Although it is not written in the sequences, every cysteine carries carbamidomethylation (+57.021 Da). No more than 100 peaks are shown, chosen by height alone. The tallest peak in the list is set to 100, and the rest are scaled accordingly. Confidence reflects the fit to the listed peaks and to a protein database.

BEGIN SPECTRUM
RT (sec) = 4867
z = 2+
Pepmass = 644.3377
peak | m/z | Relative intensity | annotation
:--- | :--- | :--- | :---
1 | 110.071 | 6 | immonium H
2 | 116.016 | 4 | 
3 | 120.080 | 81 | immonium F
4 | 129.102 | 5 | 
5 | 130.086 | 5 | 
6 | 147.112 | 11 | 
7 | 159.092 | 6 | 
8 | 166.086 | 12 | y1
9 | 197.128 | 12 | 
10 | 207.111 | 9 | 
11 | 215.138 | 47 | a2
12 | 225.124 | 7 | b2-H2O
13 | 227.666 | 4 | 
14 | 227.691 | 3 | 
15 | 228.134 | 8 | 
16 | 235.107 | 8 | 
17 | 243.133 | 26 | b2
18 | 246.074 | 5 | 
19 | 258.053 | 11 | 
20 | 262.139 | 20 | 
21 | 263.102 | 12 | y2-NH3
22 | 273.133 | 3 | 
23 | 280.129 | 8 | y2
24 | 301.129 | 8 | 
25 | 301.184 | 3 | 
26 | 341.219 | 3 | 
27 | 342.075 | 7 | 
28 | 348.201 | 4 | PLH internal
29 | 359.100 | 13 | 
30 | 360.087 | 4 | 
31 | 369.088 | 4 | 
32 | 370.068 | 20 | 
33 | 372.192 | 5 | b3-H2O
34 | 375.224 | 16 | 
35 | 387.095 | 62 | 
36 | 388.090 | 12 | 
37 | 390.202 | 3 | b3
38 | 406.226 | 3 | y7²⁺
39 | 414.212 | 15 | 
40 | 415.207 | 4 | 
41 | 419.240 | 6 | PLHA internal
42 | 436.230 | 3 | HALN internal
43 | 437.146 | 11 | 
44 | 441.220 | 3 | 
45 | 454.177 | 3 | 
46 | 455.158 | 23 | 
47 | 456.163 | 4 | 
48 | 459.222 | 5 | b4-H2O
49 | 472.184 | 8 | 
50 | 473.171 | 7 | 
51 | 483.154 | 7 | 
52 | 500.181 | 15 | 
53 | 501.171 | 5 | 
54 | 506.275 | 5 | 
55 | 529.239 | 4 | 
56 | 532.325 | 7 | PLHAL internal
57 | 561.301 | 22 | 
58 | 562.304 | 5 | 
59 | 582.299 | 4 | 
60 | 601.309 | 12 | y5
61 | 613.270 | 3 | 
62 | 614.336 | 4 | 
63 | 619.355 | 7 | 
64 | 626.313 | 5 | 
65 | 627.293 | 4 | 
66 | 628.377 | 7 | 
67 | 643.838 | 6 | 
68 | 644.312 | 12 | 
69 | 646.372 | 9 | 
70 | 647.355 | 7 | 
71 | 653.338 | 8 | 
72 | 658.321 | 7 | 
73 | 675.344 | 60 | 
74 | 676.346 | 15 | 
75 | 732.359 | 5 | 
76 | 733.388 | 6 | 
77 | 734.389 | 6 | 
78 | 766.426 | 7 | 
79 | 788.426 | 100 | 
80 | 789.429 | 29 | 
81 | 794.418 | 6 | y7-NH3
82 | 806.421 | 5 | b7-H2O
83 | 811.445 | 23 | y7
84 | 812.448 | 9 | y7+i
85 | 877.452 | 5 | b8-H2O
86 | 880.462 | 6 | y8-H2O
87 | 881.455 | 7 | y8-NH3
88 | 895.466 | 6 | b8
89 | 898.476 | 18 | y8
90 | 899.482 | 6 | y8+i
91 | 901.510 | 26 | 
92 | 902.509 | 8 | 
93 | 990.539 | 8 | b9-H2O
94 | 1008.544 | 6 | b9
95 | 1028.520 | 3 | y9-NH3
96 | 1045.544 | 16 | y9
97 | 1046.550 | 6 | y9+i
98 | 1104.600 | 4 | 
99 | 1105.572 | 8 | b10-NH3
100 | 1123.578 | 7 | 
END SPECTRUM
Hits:
1. ELFSPLHALNF [0.99]
Mods: none; Molecular formula: C62H90N14O16; Theoretical neutral mass: 1286.6659 Da; Precursor error: -3.9 ppm; Intensity explained: 34%; Backbone bonds with an ion: 7 of 10; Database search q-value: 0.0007; Residues whose order the peaks leave open: E1-L2, P5-L6, H7-A8

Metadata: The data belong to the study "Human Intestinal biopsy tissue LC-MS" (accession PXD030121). The analysed material came from Homo sapiens. Experimental condition: material: colon biopsy tissue; clinical group: severe ulcerative colitis; treatment: none (no infliximab history). Digestion enzyme: trypsin. Peptides were fragmented with HCD and the spectra were recorded on Orbitrap Exploris 480.